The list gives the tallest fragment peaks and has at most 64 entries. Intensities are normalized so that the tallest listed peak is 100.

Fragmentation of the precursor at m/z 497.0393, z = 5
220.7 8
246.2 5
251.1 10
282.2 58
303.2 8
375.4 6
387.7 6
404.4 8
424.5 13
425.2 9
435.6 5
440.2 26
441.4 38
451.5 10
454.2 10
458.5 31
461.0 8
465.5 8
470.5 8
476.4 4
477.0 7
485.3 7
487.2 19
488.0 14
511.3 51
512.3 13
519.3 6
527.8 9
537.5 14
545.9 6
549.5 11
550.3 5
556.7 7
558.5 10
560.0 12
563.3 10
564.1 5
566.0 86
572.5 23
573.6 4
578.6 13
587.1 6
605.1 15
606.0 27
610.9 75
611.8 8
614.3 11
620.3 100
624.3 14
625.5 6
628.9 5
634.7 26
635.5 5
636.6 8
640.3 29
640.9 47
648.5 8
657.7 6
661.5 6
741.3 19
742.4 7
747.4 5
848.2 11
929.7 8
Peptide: HRGPDWSGLHQHGDNYLAHQR
P(correct): 99%
Modified residues: none; Calculated mass: 2480.1595 Da; Bond coverage: 12 of 20; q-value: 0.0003; Observed mass: 2480.160 Da; Residues the ladder does not order: H1-D5, G8-H10, G13-D14, Q20-R21
Labelled peaks: 303.2 y2 | 440.2 y3 | 220.7 y3(2+) | 511.3 y4 | 624.3 y5 | 451.5 y7(2+) | 537.5 y9(2+) | 606.0 y10(2+) | 549.5 y14(3+) | 578.6 y15(3+) | 563.3 b5 | 282.2 b5(2+) | 375.4 b6(2+) | 572.5 b10(2+) | 636.6 b11(2+) | 527.8 b14(3+) | 848.2 b15(2+) | 566.0 b15(3+) | 929.7 b16(2+) | 620.3 b16(3+) | 512.3 y4 M+1 | 564.1 b5 M+1 | 625.5 y5 M+1

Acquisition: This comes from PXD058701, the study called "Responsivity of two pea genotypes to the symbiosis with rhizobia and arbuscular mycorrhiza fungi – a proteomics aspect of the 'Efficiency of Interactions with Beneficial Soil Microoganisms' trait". Sample origin: Lathyrus oleraceus. Experimental condition: strain: k-3358 (low responsive); material: root; treatment: non-inoculated control; time: 4 weeks growth; medium: non-sterile soil. Proteolytic enzyme: trypsin. Data were collected with CID fragmentation on LTQ Orbitrap. Low-resolution MS/MS; allow 0.5 m/z on fragment masses.